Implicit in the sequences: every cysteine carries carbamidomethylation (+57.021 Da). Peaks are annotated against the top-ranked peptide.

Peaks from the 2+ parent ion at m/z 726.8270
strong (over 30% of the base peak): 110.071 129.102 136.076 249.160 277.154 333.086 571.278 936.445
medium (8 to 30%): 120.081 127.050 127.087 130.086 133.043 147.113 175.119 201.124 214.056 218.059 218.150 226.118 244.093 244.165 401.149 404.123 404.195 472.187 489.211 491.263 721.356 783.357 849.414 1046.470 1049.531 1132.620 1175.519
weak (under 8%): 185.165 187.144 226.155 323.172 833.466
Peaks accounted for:
147.113,y1
218.150,y2
491.263,y4
721.356,y6
849.414,y7
936.445,y8
1049.531,y9
218.059,b2
333.086,b3
404.123,b4
129.102,y1-18
130.086,y1-17
201.124,y2-17
133.043,a1
244.093,int GDA
Plausible peptides:
#1 CGDALSQTECLAK [near certain, 99%]
Mods: only the fixed ones | Elemental formula: C57H97N17O23S2 | Intensity explained: 47% | Cleavages seen: 9 of 12 | Taxon: Dreissena polymorpha | Stretches of unproven order: C1-G2, T8-E9, C10-L11

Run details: Derived from Dreissena polymorpha. Digestion: trypsin. Analysis was carried out on Q Exactive HF.